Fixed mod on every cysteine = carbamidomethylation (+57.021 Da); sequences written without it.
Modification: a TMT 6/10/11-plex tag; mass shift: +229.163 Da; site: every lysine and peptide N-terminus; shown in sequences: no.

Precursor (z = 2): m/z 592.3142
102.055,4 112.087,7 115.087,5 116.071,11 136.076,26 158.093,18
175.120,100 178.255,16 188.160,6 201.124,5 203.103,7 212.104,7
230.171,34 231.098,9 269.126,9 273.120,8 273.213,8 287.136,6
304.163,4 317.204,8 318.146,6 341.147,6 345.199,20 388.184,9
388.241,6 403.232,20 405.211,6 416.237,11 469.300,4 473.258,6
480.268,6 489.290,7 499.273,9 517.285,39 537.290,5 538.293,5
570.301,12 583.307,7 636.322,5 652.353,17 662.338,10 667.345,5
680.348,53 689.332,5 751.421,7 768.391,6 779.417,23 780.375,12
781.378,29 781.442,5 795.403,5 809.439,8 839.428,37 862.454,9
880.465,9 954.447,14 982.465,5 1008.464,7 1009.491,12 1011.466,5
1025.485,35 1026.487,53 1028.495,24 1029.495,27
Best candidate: DATYVTER, probability 99%
Mods: only the fixed ones; Elemental formula: C48[13C]4H83N12[15N]O18; Theoretical neutral mass: 1182.6084 Da; Precursor mass error: +4.6 ppm; Intensity explained: 57%; Bonds covered: 7 of 7; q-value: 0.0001; Taxon: Desulfitobacterium hafniense; Neutral mass: 1182.614 Da; Order not shown by the fragments: none
Annotation: 175.120 y1; 304.163 y2; 405.211 y3; 667.345 y5; 768.391 y6; 839.428 y7; 345.199 b1; 416.237 b2; 517.285 b3; 680.348 b4; 779.417 b5; 880.465 b6; 158.093 y1-NH3; 287.136 y2-NH3; 388.184 y3-NH3; 499.273 b3-H2O; 662.338 b4-H2O; 862.454 b6-H2O; 317.204 a1; 388.241 a2; 489.290 a3; 652.353 a4; 751.421 a5; 583.307 prec-H2O++; 201.124 int VT; 203.103 int TE-CO; 231.098 int TE; 102.055 immonium E; 112.087 immonium R-NH3; 136.076 immonium Y; 230.171 cleaved tag

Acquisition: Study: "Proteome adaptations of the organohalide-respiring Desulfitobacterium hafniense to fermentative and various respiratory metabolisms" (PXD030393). Derived from Desulfitobacterium hafniense DCB-2. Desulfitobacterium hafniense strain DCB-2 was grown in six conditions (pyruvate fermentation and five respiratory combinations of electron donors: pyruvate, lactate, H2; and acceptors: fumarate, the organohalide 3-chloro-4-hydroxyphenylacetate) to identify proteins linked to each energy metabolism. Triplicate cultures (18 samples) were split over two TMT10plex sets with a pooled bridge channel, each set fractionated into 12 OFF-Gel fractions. Recorded for this sample: strain: DCB-2; material: cells; extract: OFF-Gel peptide fraction; fraction: 01. Protease for the digest: trypsin. Precursors were fragmented using HCD; instrument: Orbitrap Fusion Lumos.